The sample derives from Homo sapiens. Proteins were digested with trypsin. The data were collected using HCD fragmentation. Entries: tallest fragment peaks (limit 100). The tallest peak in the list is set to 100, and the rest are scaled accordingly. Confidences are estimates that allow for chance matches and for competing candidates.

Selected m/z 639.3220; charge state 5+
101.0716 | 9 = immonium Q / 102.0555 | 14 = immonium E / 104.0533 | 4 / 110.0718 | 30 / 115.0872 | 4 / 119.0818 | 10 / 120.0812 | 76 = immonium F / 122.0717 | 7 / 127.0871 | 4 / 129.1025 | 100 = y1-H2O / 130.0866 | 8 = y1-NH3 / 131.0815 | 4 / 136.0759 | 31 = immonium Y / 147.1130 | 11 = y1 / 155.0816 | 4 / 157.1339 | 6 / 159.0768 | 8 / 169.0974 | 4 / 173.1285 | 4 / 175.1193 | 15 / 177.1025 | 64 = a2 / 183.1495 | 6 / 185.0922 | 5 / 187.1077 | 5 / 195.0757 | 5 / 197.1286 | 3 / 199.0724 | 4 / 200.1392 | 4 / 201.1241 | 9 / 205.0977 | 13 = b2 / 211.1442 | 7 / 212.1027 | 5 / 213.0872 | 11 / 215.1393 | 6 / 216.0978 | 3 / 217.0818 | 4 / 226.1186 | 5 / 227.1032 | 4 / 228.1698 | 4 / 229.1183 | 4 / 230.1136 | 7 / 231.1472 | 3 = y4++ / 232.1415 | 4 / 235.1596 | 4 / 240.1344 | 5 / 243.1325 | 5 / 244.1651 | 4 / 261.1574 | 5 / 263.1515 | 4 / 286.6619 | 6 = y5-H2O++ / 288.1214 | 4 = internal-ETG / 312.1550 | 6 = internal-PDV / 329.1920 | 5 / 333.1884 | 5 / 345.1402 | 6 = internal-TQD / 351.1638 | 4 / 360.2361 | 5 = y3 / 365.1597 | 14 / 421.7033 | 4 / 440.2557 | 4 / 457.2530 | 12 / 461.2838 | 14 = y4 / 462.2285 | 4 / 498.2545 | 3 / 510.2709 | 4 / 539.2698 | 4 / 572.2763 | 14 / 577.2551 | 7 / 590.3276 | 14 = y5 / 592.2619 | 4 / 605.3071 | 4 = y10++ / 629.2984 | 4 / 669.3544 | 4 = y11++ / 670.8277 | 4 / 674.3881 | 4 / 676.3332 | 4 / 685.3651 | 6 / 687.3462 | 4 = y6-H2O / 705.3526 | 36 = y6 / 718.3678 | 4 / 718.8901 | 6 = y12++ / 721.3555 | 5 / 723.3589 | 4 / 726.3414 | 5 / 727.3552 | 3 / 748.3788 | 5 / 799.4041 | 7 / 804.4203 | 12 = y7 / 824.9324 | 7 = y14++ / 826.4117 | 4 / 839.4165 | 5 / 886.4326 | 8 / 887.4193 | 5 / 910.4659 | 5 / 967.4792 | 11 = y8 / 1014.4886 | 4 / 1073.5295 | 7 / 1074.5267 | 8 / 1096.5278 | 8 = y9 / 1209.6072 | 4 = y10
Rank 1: GFTQDFKEKDGYKPDVKIEYVDETGRK [almost certain]
Calculated monoisotopic mass: 3191.5775 Da | Bonds covered: 13 of 26 | Neutral mass: 3191.574 Da | Order not shown by the fragments: G1-F2, T3-K13, P14-D15, G25-R26